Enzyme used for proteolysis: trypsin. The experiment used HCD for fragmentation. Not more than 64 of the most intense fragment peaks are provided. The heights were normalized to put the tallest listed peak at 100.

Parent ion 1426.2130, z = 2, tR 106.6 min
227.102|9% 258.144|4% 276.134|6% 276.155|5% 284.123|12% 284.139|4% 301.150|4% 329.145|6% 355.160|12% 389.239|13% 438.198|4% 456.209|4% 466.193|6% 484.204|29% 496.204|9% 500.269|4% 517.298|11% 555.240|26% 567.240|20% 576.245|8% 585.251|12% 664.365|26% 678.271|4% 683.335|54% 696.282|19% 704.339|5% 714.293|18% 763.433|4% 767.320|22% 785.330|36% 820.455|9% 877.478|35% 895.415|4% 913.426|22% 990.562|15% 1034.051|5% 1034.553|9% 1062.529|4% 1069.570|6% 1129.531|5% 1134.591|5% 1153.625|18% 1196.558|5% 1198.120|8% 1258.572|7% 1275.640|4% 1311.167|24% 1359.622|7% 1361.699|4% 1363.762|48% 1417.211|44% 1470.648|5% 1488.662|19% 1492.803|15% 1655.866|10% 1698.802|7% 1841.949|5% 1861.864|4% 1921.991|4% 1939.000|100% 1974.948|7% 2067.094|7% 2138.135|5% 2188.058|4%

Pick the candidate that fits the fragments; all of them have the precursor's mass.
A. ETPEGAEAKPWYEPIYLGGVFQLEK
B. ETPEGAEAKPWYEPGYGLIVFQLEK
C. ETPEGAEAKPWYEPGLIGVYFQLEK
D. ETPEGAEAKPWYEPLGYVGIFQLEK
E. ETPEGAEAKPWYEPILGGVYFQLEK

Best fit: A
The b and y ions that match come to 32 for A, 25 for B, 24 for C, 26 for D and 26 for E.

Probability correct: 99%
Peak assignments:
227.102  internal-PE
258.144  y(2)-H2O
276.134  internal-FQ
276.155  y(2)
284.123  internal-PEG
284.139  internal-PW
329.145  internal-GAEA
355.160  internal-PEGA
389.239  y(3)
484.204  internal-PEGAE
496.204  b(5)-H2O
500.269  y(4)-NH3
517.298  y(4)
555.240  internal-PEGAEA
567.240  b(6)-H2O
576.245  internal-PWYE
585.251  b(6)
664.365  y(5)
696.282  b(7)-H2O
714.293  b(7)
763.433  y(6)
767.320  b(8)-H2O
785.330  b(8)
820.455  y(7)
877.478  y(8)
895.415  b(9)-H2O
913.426  b(9)
990.562  y(9)
1034.051  y(17) 2+
1034.553  y(17) 2+ isotope
1069.570  y(18) 2+
1153.625  y(10)
1196.558  b(11)
1198.120  y(21) 2+
1311.167  y(23) 2+
1359.622  b(12)
1361.699  y(24) 2+
1363.762  y(12)
1417.211  prec-H2O 2+
1470.648  b(13)-H2O
1488.662  b(13)
1492.803  y(13)
1655.866  y(14)
1698.802  b(15)
1841.949  y(15)
1861.864  b(16)
1939.000  y(16)
1974.948  b(17)
2067.094  y(17)
2138.135  y(18)
2188.058  b(20)